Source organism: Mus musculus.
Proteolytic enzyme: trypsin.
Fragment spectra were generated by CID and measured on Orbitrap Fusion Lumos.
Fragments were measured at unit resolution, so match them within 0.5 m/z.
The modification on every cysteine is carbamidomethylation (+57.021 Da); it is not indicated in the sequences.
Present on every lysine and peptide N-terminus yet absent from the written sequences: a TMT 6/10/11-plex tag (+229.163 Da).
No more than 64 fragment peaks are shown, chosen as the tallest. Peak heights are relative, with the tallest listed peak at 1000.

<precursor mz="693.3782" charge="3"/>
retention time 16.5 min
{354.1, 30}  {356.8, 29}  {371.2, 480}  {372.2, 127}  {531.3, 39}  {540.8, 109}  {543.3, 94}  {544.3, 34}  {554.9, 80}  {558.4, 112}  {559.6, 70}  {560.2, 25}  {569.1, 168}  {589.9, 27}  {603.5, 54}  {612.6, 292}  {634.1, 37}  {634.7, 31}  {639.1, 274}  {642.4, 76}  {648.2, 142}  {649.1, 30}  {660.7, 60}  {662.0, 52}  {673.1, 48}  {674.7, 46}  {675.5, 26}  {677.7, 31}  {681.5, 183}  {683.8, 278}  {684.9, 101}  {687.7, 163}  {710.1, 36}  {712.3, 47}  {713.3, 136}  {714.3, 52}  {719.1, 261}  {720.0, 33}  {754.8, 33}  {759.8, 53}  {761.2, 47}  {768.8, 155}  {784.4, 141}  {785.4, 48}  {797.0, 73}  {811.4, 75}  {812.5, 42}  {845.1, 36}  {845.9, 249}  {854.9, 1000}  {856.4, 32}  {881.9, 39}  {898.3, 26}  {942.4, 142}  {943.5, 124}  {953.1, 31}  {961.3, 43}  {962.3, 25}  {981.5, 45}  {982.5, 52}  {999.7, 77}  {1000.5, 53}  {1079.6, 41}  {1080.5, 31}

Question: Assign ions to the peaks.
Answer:
mz,ion
371.2,y3
543.3,y5
642.4,y6
713.3,y7
784.4,y8
942.4,y10
1079.6,y11
540.8,y11++
558.4,b4
811.4,b7
999.7,b9
569.1,b10++
612.6,b11++
648.2,b12++
719.1,b14++
768.8,b15++
854.9,b17++
639.1,b12-H2O++
683.8,y14++ or b13++
687.7,prec-H2O+++
372.2,y3 iso1
544.3,y5 iso1
714.3,y7 iso1
785.4,y8 iso1
812.5,b7 iso1
1000.5,b9 iso1
1080.5,y11 iso1

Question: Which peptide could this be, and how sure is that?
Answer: SIGAPGVSTHSAAAVGDPVR
Confidence in the match: 0.99

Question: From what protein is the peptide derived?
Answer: Mevalonate kinase (Mvk, Q9R008), residues 371 to 390.